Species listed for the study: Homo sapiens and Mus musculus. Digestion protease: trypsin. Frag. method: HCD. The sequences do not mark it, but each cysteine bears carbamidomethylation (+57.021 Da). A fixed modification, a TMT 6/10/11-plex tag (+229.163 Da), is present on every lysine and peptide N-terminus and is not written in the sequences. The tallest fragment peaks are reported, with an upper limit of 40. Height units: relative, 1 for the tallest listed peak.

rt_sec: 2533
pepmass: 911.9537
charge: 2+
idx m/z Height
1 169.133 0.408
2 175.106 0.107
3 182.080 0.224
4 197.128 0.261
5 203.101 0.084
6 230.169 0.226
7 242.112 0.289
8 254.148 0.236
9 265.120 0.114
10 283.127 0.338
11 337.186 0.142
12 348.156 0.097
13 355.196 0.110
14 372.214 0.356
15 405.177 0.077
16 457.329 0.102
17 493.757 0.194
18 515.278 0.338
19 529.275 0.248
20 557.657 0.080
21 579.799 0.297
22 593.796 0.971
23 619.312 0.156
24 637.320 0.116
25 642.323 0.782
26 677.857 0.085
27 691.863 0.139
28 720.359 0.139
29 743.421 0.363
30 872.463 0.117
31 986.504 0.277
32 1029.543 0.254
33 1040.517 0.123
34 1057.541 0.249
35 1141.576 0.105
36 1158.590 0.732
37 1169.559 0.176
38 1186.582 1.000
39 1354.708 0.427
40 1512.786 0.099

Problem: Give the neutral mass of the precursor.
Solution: 1821.893 Da, calculated as (m/z − 1.00728) × 2.

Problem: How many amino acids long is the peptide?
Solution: It has 14 residues.

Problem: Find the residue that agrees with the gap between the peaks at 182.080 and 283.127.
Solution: Measured gap 101.047 versus residue mass 101.048: a match to threonine (T).

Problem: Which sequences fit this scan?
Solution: LREDENAEPVGTTY
Estimated probability: 99%

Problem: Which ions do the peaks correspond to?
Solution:
169.133  internal-PV-CO
175.106  internal-TT-CO
182.080  y1
197.128  internal-PV
203.101  internal-TT
230.169  intact tag
254.148  internal-PVG
265.120  y2-H2O
283.127  y2
355.196  internal-PVGT
529.275  b7^2
593.796  b8^2
637.320  y6
642.323  b9^2
720.359  b11^2
743.421  b4
872.463  b5
986.504  b6
1029.543  a7
1040.517  b7-NH3
1057.541  b7
1158.590  a8
1169.559  b8-NH3
1186.582  b8

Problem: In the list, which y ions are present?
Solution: y1, y2 and y6.

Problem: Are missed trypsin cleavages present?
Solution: 1, located after R2.

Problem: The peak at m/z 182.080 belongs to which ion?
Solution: The peak at m/z 182.080 comes from y1, that is, the last residue (Y), charge 1+.